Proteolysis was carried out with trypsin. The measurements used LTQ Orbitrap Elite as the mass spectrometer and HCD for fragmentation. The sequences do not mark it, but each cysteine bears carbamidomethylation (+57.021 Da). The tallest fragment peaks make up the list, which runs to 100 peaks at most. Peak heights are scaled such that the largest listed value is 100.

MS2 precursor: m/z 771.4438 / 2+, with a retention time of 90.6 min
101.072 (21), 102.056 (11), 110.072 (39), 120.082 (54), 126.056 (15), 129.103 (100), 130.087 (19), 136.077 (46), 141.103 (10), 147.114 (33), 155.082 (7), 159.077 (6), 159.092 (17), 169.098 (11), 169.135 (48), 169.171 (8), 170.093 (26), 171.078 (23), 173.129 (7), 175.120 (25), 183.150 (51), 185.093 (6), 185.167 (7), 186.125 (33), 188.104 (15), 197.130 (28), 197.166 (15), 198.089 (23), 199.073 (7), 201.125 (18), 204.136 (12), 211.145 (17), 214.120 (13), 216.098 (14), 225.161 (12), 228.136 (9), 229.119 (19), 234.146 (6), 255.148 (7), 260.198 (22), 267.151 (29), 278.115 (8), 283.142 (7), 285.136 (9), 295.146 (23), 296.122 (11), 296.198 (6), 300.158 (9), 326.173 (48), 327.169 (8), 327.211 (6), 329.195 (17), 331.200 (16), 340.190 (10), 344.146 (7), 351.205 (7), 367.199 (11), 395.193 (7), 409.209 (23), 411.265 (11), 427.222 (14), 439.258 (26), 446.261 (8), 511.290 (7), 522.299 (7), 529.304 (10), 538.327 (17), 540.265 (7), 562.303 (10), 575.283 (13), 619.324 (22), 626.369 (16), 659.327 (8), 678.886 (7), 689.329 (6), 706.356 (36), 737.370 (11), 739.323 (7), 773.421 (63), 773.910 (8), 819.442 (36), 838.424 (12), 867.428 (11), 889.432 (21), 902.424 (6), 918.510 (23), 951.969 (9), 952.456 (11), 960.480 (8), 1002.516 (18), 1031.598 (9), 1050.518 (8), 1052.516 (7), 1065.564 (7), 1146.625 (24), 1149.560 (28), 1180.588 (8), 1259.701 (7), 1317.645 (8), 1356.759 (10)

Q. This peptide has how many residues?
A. The peptide has 15 residues.

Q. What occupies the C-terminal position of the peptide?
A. Residue: lysine (K).

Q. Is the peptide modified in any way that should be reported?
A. The answer is no.

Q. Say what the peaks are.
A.
ion	m/z
y1+	147.114
y2+	204.136
y3+	351.205
y5+	562.303
y6+	619.324
y7+	706.356
y8+	819.442
y9+	918.510
y10+	1031.598
y11+	1146.625
y12+	1259.701
y13+	1356.759
y13++	678.886
b2+	186.125
b5+	511.290
y1-H2O+	129.103
y1-NH3+	130.087
y7-NH3+	689.329
b2-NH3+	169.098
internal PID	326.173
internal PIDL	439.258
internal PIDLV	538.327
F immonium	120.082

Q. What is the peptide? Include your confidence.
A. GKPIDLVISGPNFGK
Estimated confidence: 0.99
Further peaks fit a co-eluting peptide: QSPVVEDIEHDNLTYQGEIK (3+, m/z 772.05): b2+ 216.098, y2+ 260.198, y4+ 446.261, y9+ 1065.564, y10+ 1180.588, y11+ 1317.645